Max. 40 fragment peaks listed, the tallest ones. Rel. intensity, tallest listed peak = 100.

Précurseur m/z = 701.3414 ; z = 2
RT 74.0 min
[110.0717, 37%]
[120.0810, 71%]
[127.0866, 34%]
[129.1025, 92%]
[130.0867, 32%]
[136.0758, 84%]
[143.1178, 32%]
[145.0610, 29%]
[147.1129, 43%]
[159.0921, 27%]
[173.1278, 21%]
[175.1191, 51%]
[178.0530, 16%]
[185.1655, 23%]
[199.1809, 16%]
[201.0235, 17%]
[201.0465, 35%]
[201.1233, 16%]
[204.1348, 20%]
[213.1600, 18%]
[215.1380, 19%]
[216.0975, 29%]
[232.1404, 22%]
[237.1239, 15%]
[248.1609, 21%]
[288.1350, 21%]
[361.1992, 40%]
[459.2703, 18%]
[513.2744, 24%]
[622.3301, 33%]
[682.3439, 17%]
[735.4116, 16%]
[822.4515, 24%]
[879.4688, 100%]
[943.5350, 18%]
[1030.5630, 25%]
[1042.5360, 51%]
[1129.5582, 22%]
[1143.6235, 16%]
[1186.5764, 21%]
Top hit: SGAGSYGSLYNLGR
Confidence in the match: 99%
PTMs: none
Monoisotopic mass: 1400.6684 Da
Precursor error: -0.1 ppm
Cleavages seen: 11 of 13
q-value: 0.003
Taxon: Tenebrio molitor
Neutral mass: 1400.668 Da
Order not fixed by the main ion series: S1-G2, N11-L12
Interpreted peaks: 136.0758 is imm. Y, 145.0610 is b2, 175.1191 is y1, 216.0975 is b3, 232.1404 is y2, 459.2703 is y4, 622.3301 is y5, 735.4116 is y6, 822.4515 is y7, 879.4688 is y8, 1042.5360 is y9, 1129.5582 is y10, 1186.5764 is y11

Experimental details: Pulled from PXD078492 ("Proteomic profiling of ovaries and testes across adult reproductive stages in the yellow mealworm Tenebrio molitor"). The sample under study is from Tenebrio molitor. Conditions of this sample: material: ovary; time: 1 days post-eclosion. Proteolytic enzyme: trypsin. Fragmentation by HCD; spectra measured on Q Exactive HF.